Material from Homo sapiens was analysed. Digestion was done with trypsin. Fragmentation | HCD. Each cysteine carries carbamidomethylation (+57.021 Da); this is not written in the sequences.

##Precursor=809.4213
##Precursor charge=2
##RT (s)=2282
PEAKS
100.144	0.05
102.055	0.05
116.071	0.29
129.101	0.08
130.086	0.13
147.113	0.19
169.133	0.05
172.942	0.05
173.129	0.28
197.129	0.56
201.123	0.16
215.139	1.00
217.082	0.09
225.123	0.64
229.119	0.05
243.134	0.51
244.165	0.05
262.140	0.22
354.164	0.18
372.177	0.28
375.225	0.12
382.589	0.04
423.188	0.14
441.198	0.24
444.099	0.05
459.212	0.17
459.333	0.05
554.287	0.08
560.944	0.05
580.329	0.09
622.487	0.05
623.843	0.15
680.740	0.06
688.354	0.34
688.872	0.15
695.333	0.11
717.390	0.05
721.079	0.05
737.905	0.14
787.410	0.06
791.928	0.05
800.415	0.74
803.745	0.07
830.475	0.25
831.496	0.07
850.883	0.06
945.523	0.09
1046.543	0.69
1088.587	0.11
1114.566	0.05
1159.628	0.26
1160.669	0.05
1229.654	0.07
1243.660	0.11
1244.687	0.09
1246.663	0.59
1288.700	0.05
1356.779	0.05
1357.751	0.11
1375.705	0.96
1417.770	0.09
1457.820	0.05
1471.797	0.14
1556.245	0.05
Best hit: (+42.01)-TVESITDIRADIDK
Estimated probability: 0.99
Not ruled out: none close
Mods: acetylation on the N-terminus
Theoretical neutral mass: 1616.8257 Da
Mass error: +1.4 ppm
Intensity explained: 76%
From protein: Lysosome-associated membrane glycoprotein 1 (LAMP1, P11279)
Protein positions: 138-151
Organism: Homo sapiens
Precursor neutral mass: 1616.828 Da
Peak annotations: 147.11 (y1), 262.14 (y2), 375.23 (y3), 717.39 (y6), 830.48 (y7), 1046.54 (y9), 1159.63 (y10), 580.33 (y10^2+), 1246.66 (y11), 623.84 (y11^2+), 1375.71 (y12), 688.35 (y12^2+), 737.91 (y13^2+), 243.13 (b2), 372.18 (b3), 459.21 (b4), 129.10 (y1-H2O), 130.09 (y1-NH3), 1229.65 (y11-NH3), 225.12 (b2-H2O), 354.16 (b3-H2O), 441.20 (b4-H2O), 554.29 (b5-H2O), 116.07 (a1), 215.14 (a2), 800.42 (precursor-H2O^2+), 173.13 (int. SI-CO), 201.12 (int. SI), 217.08 (int. ES), 229.12 (int. VE), 102.06 (imm. E)